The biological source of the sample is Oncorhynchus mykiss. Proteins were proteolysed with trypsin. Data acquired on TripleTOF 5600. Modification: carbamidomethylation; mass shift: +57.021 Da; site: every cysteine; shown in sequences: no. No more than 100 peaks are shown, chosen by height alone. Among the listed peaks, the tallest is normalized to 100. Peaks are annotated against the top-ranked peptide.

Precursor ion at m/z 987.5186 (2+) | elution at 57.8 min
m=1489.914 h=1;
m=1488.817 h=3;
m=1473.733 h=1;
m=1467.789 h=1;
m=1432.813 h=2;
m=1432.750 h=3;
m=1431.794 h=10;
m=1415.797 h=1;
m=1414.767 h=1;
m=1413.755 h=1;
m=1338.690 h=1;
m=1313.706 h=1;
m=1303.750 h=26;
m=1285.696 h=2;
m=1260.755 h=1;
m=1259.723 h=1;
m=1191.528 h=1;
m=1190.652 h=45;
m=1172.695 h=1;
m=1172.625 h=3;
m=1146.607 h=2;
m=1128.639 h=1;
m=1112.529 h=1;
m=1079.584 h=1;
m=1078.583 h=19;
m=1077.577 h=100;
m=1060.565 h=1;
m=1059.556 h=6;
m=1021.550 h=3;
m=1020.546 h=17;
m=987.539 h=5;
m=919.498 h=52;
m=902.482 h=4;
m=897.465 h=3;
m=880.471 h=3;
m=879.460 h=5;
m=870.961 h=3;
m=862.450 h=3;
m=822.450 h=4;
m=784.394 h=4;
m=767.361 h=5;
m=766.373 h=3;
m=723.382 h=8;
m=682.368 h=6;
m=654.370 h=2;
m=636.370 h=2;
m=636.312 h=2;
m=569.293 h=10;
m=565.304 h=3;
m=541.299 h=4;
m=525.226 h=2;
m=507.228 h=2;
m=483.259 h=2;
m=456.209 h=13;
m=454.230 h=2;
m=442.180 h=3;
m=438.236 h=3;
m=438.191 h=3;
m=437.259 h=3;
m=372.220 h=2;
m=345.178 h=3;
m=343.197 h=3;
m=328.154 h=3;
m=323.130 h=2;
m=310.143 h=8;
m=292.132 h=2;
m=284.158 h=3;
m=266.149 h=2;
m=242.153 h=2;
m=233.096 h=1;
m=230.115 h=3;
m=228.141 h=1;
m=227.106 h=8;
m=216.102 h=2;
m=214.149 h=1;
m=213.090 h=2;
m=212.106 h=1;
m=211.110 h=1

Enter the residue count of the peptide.
The peptide has 18 residues.

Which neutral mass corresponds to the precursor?
The value is 1973.023 Da, the product of (m/z − 1.00728) and 2.

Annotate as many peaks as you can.
437.259: y3 +YVR, 565.304: y4 +Q, 723.382: y6 +SA, 822.450: y7 +V, 919.498: y8 +P, 1020.546: y9 +T, 1077.577: y10 +G, 1190.652: y11 +L, 1303.750: y12 +L, 1431.794: y13 +Q, 216.102: b2 +NT, 784.394: b7, 897.465: b8 +L, 1338.690: b13, 902.482: y8-NH3, 1059.556: y10-H2O, 1172.625: y11-H2O, 870.961: y16-H2O++, 525.226: b5-H2O, 766.373: b7-H2O, 767.361: b7-NH3, 879.460: b8-H2O, 230.115: internal-TQ, 242.153: internal-QL, 292.132: internal-QY, 310.143: internal-TPE-H2O, 328.154: internal-TPE, 343.197: internal-TQL, 456.209: internal-PETQ, 483.259: internal-PVSAQ, 569.293: internal-PETQL, 880.471: b8-H2O iso1, 1021.550: y9 iso1, 1060.565: y10-H2O iso1, 1078.583: y10 iso1, 1079.584: y10 iso2

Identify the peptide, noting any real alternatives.
NTPETQLLGTPVSAQYVR 99%

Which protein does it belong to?
F5/8 type C domain-containing protein (GSONMT00034959001, A0A060ZS16), residues 117 to 134.